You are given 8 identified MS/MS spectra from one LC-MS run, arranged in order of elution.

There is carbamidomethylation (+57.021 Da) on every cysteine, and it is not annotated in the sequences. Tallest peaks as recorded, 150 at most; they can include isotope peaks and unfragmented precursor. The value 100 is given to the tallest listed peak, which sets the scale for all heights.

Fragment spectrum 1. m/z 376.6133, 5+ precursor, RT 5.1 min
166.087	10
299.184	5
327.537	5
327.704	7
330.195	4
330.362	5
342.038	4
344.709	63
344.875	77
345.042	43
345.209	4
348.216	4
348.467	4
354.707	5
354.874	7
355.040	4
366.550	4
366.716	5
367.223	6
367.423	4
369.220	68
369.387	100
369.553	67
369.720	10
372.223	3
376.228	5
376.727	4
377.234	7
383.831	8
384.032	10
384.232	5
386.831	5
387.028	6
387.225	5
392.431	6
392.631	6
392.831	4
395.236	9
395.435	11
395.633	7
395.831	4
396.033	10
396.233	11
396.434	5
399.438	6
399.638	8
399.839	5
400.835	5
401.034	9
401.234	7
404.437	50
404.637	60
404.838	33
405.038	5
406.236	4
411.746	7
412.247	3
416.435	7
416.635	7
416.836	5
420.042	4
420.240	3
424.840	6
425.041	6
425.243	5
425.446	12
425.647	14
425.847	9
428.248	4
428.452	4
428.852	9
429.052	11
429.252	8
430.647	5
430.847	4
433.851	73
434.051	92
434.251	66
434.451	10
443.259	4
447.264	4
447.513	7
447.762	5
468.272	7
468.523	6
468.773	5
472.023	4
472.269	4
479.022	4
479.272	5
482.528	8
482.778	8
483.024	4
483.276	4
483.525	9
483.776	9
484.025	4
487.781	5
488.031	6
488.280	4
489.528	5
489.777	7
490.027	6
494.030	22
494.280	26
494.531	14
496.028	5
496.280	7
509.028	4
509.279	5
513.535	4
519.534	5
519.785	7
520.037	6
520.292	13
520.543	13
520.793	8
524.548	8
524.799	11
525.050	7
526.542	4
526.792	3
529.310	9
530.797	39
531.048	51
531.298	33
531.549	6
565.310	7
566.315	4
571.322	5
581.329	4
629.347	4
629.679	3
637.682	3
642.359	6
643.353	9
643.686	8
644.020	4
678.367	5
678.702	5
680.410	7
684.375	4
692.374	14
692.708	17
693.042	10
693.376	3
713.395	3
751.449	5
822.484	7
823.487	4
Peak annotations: 680.410 y6+ | 751.449 y7+ | 822.484 y8+ | 411.746 y8++ | 571.322 b7+ | 642.359 b8+ | 713.395 b9+ | 496.280 y10-NH3++ | 684.375 b17-NH3++ | 412.247 y8++ isotope | 823.487 y8+ isotope
Assignment: VKGGSAAAAASSVAAGKKGYK (prob. 0.90)
Calculated mass: 1878.0323 Da; Intensity explained: 3%; Observed mass: 1878.030 Da; Stretches of unproven order: V1-A7, A10-V13, G16-K21

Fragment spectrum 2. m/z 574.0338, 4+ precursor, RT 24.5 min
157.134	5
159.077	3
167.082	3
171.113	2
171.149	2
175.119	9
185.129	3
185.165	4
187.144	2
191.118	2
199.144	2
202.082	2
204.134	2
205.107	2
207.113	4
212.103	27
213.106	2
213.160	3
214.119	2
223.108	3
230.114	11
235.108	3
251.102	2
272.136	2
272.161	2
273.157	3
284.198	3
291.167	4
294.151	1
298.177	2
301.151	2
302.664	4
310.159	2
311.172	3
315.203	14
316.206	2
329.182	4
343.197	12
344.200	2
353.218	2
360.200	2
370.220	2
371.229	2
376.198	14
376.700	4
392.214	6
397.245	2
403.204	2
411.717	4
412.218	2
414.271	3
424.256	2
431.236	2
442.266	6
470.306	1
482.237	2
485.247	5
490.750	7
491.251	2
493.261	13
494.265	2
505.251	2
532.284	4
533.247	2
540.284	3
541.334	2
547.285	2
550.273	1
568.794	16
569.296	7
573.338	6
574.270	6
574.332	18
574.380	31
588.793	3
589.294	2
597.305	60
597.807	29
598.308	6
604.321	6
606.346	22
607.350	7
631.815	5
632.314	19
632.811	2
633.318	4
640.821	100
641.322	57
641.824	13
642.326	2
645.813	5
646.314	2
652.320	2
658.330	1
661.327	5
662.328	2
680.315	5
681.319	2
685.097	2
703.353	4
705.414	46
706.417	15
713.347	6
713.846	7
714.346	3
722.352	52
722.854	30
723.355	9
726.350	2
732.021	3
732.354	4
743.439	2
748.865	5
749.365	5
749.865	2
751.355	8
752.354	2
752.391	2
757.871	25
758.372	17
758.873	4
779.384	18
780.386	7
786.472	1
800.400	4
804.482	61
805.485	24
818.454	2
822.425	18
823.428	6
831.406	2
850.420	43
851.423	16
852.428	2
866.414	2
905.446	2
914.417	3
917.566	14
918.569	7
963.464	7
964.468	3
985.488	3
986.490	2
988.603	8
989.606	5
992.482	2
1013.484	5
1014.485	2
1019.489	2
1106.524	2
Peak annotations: 175.119 y1+ | 360.200 y3+ | 431.236 y4+ | 532.284 y5+ | 661.327 y6+ | 490.750 y8++ | 540.284 y9++ | 568.794 y10++ | 597.305 y11++ | 640.821 y12++ | 722.352 y13++ | 757.871 y14++ | 831.406 y15++ | 732.021 y19+++ | 214.119 b2+ | 370.220 b3+ | 485.247 b4+ | 632.314 b5+ | 779.384 b6+ | 850.420 b7+ | 1013.484 b8+ | 272.136 y2-NH3+ | 800.400 y7-NH3+ | 963.464 y8-NH3+ | 482.237 y8-NH3++ | 588.793 y11-NH3++ | 631.815 y12-H2O++ | 713.347 y13-H2O++ | 713.846 y13-NH3++ | 748.865 y14-H2O++ | 604.321 a5+ | 822.425 a7+ | 985.488 a8+ | 202.082 int. SGG | 207.113 int. AY-CO | 223.108 int. YS-CO | 235.108 int. AY | 251.102 int. YS | 301.151 int. SGGV | 533.247 int. NRDF | 491.251 y8++ isotope | 569.296 y10++ isotope | 589.294 y11-NH3++ isotope | 597.807 y11++ isotope | 598.308 y11++ 2nd isotope | 633.318 b5+ isotope | 641.322 y12++ isotope | 641.824 y12++ 2nd isotope | 642.326 y12++ 3rd isotope | 662.328 y6+ isotope | 714.346 y13-NH3++ isotope | 722.854 y13++ isotope | 723.355 y13++ 2nd isotope | 732.354 y19+++ isotope | 749.365 y14-H2O++ isotope | 749.865 y14-H2O++ 2nd isotope | 758.372 y14++ isotope | 758.873 y14++ 2nd isotope | 780.386 b6+ isotope | 823.428 a7+ isotope | 851.423 b7+ isotope | 852.428 b7+ 2nd isotope | 964.468 y8-NH3+ isotope | 986.490 a8+ isotope | 1014.485 b8+ isotope
Assignment: VNRDFFAYSGGVYRETAANR (prob. 0.99)
Calculated mass: 2292.1036 Da; Intensity explained: 57%; Observed mass: 2292.106 Da; Stretches of unproven order: Y13-R14, A18-N19
Likely co-fragmented peptide: ASAIVVITTSGK [z=2] - 159.077 b2+ | 204.134 y2+ | 230.114 b3+ | 291.167 y3+ | 343.197 b4+ | 392.214 y4+ | 442.266 b5+ | 493.261 y5+ | 541.334 b6+ | 606.346 y6+ | 705.414 y7+ | 804.482 y8+ | 917.566 y9+ | 988.603 y10+

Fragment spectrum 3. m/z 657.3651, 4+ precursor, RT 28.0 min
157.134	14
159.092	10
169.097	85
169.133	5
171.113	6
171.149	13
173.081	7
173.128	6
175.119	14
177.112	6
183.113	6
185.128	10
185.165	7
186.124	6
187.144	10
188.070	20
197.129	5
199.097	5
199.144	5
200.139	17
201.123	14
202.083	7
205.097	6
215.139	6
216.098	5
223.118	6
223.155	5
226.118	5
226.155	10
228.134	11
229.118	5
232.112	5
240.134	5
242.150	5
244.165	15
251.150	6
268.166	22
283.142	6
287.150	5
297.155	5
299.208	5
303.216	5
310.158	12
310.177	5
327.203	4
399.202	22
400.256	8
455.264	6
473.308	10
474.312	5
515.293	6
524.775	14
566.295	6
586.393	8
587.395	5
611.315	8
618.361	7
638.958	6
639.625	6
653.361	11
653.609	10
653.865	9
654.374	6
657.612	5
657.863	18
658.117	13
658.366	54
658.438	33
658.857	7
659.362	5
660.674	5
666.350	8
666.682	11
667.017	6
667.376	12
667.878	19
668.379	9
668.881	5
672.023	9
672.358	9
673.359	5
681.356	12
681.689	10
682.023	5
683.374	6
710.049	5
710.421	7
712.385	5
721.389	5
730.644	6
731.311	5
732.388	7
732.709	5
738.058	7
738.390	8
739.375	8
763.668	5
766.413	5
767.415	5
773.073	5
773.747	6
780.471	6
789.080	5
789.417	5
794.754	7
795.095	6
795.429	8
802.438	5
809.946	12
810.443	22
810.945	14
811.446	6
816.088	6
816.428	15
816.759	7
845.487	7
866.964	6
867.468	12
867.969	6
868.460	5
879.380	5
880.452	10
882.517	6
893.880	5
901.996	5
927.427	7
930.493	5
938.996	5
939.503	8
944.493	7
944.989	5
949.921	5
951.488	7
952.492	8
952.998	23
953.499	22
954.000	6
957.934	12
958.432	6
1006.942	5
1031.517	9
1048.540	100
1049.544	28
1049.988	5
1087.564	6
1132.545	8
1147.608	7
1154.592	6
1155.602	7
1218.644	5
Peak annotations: 473.308 y5+ | 586.393 y6+ | 780.471 y8+ | 732.388 y15++ | 667.376 b12++ | 809.946 b15++ | 866.964 b16++ | 952.492 b18++ | 474.312 y5+ isotope | 587.395 y6+ isotope | 667.878 b12++ isotope | 668.379 b12++ 2nd isotope | 668.881 b12++ 3rd isotope | 810.443 b15++ isotope | 810.945 b15++ 2nd isotope | 811.446 b15++ 3rd isotope | 867.468 b16++ isotope | 867.969 b16++ 2nd isotope
Assignment: AGQRTRFKAFVAIGDNNGHIGLGVK (prob. 0.90)
Calculated mass: 2625.4252 Da; Intensity explained: 12%; Observed mass: 2625.431 Da; Stretches of unproven order: A1-F10, V11-A12, I13-D15, G21-K25

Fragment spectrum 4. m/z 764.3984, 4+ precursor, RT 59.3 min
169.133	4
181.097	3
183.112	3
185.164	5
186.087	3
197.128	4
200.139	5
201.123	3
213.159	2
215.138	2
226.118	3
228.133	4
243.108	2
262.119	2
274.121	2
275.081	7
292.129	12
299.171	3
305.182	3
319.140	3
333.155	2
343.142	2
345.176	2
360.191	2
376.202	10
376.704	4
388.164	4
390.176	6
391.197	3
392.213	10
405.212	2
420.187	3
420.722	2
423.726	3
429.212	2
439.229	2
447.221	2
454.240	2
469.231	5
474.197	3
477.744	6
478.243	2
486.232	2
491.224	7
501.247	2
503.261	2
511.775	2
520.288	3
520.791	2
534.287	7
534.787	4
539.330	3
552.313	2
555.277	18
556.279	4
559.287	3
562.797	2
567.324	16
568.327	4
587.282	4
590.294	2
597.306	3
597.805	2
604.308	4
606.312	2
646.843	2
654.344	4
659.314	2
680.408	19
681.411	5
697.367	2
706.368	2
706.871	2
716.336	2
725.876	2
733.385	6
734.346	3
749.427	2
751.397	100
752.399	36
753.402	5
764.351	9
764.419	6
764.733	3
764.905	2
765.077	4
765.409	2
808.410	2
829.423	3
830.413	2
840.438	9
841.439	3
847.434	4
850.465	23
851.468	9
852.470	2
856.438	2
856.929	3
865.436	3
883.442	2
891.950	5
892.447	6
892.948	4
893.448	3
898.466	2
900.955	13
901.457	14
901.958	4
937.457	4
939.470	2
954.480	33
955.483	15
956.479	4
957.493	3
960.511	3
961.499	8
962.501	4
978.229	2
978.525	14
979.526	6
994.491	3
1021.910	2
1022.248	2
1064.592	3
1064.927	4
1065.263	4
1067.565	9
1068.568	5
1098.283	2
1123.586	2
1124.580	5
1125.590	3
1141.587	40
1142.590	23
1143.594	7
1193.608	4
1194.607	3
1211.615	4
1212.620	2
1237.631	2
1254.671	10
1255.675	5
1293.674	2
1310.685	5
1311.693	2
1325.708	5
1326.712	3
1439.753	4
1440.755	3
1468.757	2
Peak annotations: 305.182 y3+ | 392.213 y4+ | 555.277 y5+ | 654.344 y6+ | 751.397 y7+ | 376.202 y7++ | 850.465 y8+ | 978.525 y9+ | 1141.587 y10+ | 1254.671 y11+ | 1325.708 y12+ | 1439.753 y13+ | 454.240 b6+ | 567.324 b7+ | 680.408 b8+ | 840.438 b9+ | 420.722 b9++ | 954.480 b10+ | 477.744 b10++ | 1067.565 b11+ | 534.287 b11++ | 1124.580 b12+ | 562.797 b12++ | 1211.615 b13+ | 606.312 b13++ | 1310.685 b14+ | 706.368 b15++ | 1468.757 b16+ | 808.410 b17++ | 865.436 b18++ | 900.955 b19++ | 733.385 y7-H2O+ | 960.511 y9-H2O+ | 961.499 y9-NH3+ | 1123.586 y10-H2O+ | 226.118 b3-NH3+ | 937.457 b10-NH3+ | 469.231 b10-NH3++ | 1193.608 b13-H2O+ | 597.306 b13-H2O++ | 646.843 b14-H2O++ | 697.367 b15-H2O++ | 725.876 b16-H2O++ | 856.438 b18-H2O++ | 856.929 b18-NH3++ | 891.950 b19-H2O++ | 892.447 b19-NH3++ | 539.330 a7+ | 1440.755 a16+ | 169.133 int. VP-CO | 183.112 int. VT-H2O | 186.087 int. NA | 197.128 int. VP | 200.139 int. NI-CO | 201.123 int. VT | 228.133 int. NI | 262.119 int. FN | 274.121 int. IC | 275.081 int. CN | 292.129 int. YQ | 299.171 int. NAI | 319.140 int. GFN | 333.155 int. FNA | 345.176 int. GSVT | 360.191 int. PVY | 388.164 int. ICN | 390.176 int. GFNA | 391.197 int. YQV | 405.212 int. IYQ | 420.187 int. TGFN | 447.221 int. PVYS | 501.247 int. IICN | 376.704 y7++ isotope | 478.243 b10++ isotope | 534.787 b11++ isotope | 556.279 y5+ isotope | 568.327 b7+ isotope | 597.805 b13-H2O++ isotope | 681.411 b8+ isotope | 706.871 b15++ isotope | 752.399 y7+ isotope | 753.402 y7+ 2nd isotope | 841.439 b9+ isotope | 851.468 y8+ isotope | 852.470 y8+ 2nd isotope | 892.948 b19-NH3++ isotope | 893.448 b19-NH3++ 2nd isotope | 901.457 b19++ isotope | 901.958 b19++ 2nd isotope | 955.483 b10+ isotope | 956.479 b10+ 2nd isotope | 962.501 y9-NH3+ isotope | 979.526 y9+ isotope | 1068.568 b11+ isotope | 1125.590 b12+ isotope | 1142.590 y10+ isotope | 1143.594 y10+ 2nd isotope | 1194.607 b13-H2O+ isotope | 1212.620 b13+ isotope | 1255.675 y11+ isotope | 1311.693 b14+ isotope | 1326.712 y12+ isotope
Assignment: KGGPGGIICNIGSVTGFNAIYQVPVYSGTK (prob. 0.99)
Calculated mass: 3053.5644 Da; Intensity explained: 84%; Observed mass: 3053.564 Da; Stretches of unproven order: K1-G6, G28-K30

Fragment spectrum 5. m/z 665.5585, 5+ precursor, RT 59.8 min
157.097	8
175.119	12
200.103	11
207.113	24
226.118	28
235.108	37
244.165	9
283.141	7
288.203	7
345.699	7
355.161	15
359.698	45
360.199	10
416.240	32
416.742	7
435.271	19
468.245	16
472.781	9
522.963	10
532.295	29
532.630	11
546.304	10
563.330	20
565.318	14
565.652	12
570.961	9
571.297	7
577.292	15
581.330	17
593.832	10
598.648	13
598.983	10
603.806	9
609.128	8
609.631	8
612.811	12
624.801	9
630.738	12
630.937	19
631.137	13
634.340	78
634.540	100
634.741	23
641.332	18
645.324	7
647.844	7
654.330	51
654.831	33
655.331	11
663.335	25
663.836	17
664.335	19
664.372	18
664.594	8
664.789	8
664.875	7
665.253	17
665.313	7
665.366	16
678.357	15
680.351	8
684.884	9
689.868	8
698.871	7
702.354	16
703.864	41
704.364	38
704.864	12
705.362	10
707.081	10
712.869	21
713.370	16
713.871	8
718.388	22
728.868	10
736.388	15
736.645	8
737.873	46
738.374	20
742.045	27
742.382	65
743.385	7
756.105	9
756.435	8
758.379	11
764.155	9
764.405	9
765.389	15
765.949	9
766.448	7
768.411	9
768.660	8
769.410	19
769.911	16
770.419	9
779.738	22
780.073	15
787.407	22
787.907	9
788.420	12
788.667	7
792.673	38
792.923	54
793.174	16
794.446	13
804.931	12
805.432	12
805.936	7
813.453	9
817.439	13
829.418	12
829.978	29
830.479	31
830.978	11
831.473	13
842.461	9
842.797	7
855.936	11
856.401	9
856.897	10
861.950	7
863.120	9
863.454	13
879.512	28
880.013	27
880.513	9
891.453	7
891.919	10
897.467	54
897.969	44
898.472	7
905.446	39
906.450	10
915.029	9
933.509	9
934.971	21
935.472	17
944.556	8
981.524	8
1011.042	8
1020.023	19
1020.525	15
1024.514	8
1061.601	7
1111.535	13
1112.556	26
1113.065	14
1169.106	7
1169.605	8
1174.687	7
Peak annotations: 641.332 y6+ | 742.382 y7+ | 905.446 y8+ | 702.354 y14++ | 737.873 y15++ | 787.407 y16++ | 855.936 y17++ | 570.961 y17+++ | 891.453 y18++ | 934.971 y19++ | 1020.023 y21++ | 680.351 y21+++ | 1112.556 y23++ | 742.045 y23+++ | 1169.106 y24++ | 779.738 y24+++ | 817.439 y25+++ | 863.120 y26+++ | 981.524 y29+++ | 634.340 y31^5 | 157.097 b2+ | 764.405 b24+++ | 728.868 y15-H2O++ | 200.103 int. AGA | 355.161 int. PQE | 468.245 int. PQEI | 581.330 int. PQEII | 718.388 int. PQEIIH | 571.297 y17+++ isotope | 634.540 y31^5 isotope | 634.741 y31^5 2nd isotope | 738.374 y15++ isotope | 743.385 y7+ isotope | 780.073 y24+++ isotope | 787.907 y16++ isotope | 863.454 y26+++ isotope | 906.450 y8+ isotope | 935.472 y19++ isotope | 1020.525 y21++ isotope | 1113.065 y23++ isotope | 1169.605 y24++ isotope
Assignment: GVPQEIIHLIGQGISAHVAGAAGNKYTAQTGHK (prob. 0.99)
Calculated mass: 3322.7535 Da; Intensity explained: 34%; Observed mass: 3322.756 Da; Stretches of unproven order: G1-V2, P3-Q4, E5-I7, G11-Q12, G13-I14, G20-N24, A28-K33

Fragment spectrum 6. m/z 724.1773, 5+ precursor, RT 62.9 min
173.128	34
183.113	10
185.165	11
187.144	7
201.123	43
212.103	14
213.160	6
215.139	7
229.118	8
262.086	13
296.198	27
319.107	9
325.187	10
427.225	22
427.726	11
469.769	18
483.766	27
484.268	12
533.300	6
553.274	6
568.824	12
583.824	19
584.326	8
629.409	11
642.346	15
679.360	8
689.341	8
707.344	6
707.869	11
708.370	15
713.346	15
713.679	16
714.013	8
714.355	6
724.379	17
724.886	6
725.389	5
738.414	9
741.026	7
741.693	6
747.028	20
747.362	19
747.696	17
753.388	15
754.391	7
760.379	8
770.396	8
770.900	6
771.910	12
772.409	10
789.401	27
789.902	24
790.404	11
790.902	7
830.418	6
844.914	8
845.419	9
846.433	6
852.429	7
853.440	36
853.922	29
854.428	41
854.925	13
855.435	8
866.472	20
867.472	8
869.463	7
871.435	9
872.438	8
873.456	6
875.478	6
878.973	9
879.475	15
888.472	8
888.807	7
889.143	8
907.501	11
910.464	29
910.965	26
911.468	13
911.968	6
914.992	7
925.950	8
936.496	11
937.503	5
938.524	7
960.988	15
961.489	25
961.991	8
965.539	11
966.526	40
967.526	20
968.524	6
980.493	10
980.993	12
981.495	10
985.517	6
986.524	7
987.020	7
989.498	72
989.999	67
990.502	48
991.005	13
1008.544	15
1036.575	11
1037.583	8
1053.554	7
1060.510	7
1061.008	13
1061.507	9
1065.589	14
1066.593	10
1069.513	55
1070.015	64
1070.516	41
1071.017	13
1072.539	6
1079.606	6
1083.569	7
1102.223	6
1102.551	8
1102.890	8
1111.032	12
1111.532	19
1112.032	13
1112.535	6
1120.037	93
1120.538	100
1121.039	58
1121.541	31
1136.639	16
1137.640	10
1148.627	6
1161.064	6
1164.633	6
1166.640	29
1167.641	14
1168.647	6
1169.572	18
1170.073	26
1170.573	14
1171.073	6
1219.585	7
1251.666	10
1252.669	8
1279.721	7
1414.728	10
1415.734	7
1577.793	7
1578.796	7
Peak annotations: 629.409 y5+ | 907.501 y7+ | 1008.544 y8+ | 1136.639 y9+ | 568.824 y9++ | 1251.666 y10+ | 1414.728 y11+ | 707.869 y11++ | 1577.793 y12+ | 789.401 y12++ | 853.922 y13++ | 910.464 y14++ | 960.988 y15++ | 989.498 y16++ | 1069.513 y17++ | 713.346 y17+++ | 1120.037 y18++ | 747.028 y18+++ | 1169.572 y19++ | 201.123 b2+ | 1166.640 b11+ | 583.824 b11++ | 1279.721 b12+ | 844.914 y13-H2O++ | 980.493 y16-H2O++ | 1060.510 y17-H2O++ | 1061.008 y17-NH3++ | 1111.032 y18-H2O++ | 1111.532 y18-NH3++ | 183.113 b2-H2O+ | 296.198 b3-H2O+ | 1148.627 b11-H2O+ | 173.128 a2+ | 185.165 int. IV-CO | 187.144 int. TL-CO | 212.103 int. PN | 213.160 int. IV | 215.139 int. TL | 229.118 int. DI | 262.086 int. TC | 319.107 int. TCG | 325.187 int. LPN | 584.326 b11++ isotope | 708.370 y11++ isotope | 713.679 y17+++ isotope | 714.013 y17+++ 2nd isotope | 747.362 y18+++ isotope | 747.696 y18+++ 2nd isotope | 789.902 y12++ isotope | 790.404 y12++ 2nd isotope | 790.902 y12++ 3rd isotope | 845.419 y13-H2O++ isotope | 854.428 y13++ isotope | 854.925 y13++ 2nd isotope | 910.965 y14++ isotope | 911.468 y14++ 2nd isotope | 911.968 y14++ 3rd isotope | 961.489 y15++ isotope | 961.991 y15++ 2nd isotope | 980.993 y16-H2O++ isotope | 981.495 y16-H2O++ 2nd isotope | 989.999 y16++ isotope | 990.502 y16++ 2nd isotope | 991.005 y16++ 3rd isotope | 1061.507 y17-NH3++ isotope | 1070.015 y17++ isotope | 1070.516 y17++ 2nd isotope | 1071.017 y17++ 3rd isotope | 1112.032 y18-NH3++ isotope | 1112.535 y18-NH3++ 2nd isotope | 1120.538 y18++ isotope | 1121.039 y18++ 2nd isotope | 1121.541 y18++ 3rd isotope | 1137.640 y9+ isotope | 1167.641 b11+ isotope | 1168.647 b11+ 2nd isotope | 1170.073 y19++ isotope | 1170.573 y19++ 2nd isotope | 1171.073 y19++ 3rd isotope | 1252.669 y10+ isotope | 1415.734 y11+ isotope | 1578.796 y12+ isotope
Assignment: LSLPNIKEGVDIVTCGTLEYYDKTYDRINVK (prob. 0.99)
Calculated mass: 3615.8494 Da; Intensity explained: 71%; Observed mass: 3615.850 Da; Stretches of unproven order: L1-S2, L3-D11, Y25-D26, R27-K31

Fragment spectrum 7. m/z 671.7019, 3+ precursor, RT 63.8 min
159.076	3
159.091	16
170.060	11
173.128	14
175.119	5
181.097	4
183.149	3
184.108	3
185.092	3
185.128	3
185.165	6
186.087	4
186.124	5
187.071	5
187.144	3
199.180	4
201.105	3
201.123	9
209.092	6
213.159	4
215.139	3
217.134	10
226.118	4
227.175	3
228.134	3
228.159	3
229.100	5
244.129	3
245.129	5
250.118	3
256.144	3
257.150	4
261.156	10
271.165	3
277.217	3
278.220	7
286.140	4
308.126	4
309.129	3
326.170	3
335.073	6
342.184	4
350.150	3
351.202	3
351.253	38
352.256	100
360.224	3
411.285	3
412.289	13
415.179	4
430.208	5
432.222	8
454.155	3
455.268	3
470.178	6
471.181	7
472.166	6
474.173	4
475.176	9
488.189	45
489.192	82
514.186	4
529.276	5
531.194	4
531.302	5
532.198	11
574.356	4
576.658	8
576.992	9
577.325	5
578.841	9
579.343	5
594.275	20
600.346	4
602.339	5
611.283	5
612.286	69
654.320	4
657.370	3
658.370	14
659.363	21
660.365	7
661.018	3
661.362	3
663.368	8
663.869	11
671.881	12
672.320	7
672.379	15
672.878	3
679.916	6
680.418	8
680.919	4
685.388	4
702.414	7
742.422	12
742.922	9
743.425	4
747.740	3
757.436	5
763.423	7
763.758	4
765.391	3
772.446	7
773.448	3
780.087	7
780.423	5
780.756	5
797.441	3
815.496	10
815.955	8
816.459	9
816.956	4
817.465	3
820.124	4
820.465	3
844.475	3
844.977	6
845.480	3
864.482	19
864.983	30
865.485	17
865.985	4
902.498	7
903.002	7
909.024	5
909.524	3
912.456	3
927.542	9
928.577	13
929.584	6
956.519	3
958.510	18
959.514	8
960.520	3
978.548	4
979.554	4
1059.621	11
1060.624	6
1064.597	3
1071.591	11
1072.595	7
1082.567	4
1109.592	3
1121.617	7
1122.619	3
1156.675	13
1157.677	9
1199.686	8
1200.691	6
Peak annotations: 175.119 y1+ | 531.302 y4+ | 602.339 y5+ | 659.363 y6+ | 772.446 y7+ | 958.510 y9+ | 1071.591 y10+ | 1199.686 y11+ | 600.346 y11++ | 742.422 y14++ | 815.955 y15++ | 864.482 y16++ | 576.658 y16+++ | 187.071 b2+ | 286.140 b3+ | 159.076 a2+ | 159.091 imm W | 576.992 y16+++ isotope | 577.325 y16+++ 2nd isotope | 660.365 y6+ isotope | 742.922 y14++ isotope | 743.425 y14++ 2nd isotope | 773.448 y7+ isotope | 816.459 y15++ isotope | 816.956 y15++ 2nd isotope | 864.983 y16++ isotope | 865.485 y16++ 2nd isotope | 865.985 y16++ 3rd isotope | 959.514 y9+ isotope | 960.520 y9+ 2nd isotope | 1072.595 y10+ isotope | 1200.691 y11+ isotope
Assignment: ADVPFGQVKLGEIGAWLGR (prob. 0.90)
Calculated mass: 2012.0843 Da; Intensity explained: 23%; Observed mass: 2012.084 Da; Stretches of unproven order: A1-D2, G6-V8, G11-E12, W16-G18
Likely co-fragmented peptide: WPMLIQTLVNK [z=2] - 261.156 y2+ | 360.224 y3+ | 415.179 b3+ | 574.356 y5+ | 702.414 y6+ | 815.496 y7+ | 928.577 y8+ | 1059.621 y9+ | 1156.675 y10+

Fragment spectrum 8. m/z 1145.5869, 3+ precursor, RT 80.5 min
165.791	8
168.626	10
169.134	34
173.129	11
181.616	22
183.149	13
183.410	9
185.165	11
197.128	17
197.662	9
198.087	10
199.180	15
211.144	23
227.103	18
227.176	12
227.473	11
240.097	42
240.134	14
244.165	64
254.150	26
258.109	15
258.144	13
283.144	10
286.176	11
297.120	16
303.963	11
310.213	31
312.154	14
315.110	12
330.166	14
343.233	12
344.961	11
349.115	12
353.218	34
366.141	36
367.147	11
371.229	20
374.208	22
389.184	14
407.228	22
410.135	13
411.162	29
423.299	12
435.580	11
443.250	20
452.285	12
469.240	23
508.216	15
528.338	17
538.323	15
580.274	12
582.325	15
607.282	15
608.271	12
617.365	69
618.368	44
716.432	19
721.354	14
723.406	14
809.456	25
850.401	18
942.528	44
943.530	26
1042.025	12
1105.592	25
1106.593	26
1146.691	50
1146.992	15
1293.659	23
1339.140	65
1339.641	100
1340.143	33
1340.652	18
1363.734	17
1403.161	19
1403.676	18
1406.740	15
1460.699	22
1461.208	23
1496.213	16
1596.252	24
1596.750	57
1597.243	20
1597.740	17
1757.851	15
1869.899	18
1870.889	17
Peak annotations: 244.165 y2+ | 407.228 y3+ | 617.365 y5+ | 716.432 y6+ | 942.528 y8+ | 1105.592 y9+ | 258.109 b2+ | 240.097 b2-H2O+ | 297.120 b3-H2O+ | 411.162 b4-H2O+ | 508.216 b5-H2O+ | 607.282 b6-H2O+ | 608.271 b6-NH3+ | 721.354 b7-NH3+ | 310.213 int. PVL | 312.154 int. IES-H2O | 330.166 int. IES | 374.208 int. PLY | 423.299 int. PVLI | 443.250 int. LIES | 618.368 y5+ isotope | 943.530 y8+ isotope | 1106.593 y9+ isotope
Assignment: EQGNPVLIESLIICDYLDEKYPEVPLYPK (prob. 0.90)
Calculated mass: 3433.7367 Da; Intensity explained: 33%; Observed mass: 3433.739 Da; Stretches of unproven order: E1-Q2, G3-K20, P22-E23, P25-L26, P28-K29

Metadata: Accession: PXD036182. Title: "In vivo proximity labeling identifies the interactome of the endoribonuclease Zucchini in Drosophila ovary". The sample under study is from Drosophila melanogaster. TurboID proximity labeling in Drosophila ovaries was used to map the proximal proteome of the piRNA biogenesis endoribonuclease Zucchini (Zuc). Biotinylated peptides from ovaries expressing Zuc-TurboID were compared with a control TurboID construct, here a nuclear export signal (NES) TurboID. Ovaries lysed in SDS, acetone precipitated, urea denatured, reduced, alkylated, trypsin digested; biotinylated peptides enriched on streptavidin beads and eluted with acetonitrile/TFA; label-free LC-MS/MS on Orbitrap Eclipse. Conditions of this sample: material: ovary; genotype: transgenic Zucchini-TurboID; treatment: bait: Zucchini-TurboID; extract: streptavidin-enriched biotinylated peptides. Digestion protease: trypsin. Which instrument and fragmentation? Orbitrap Eclipse and HCD.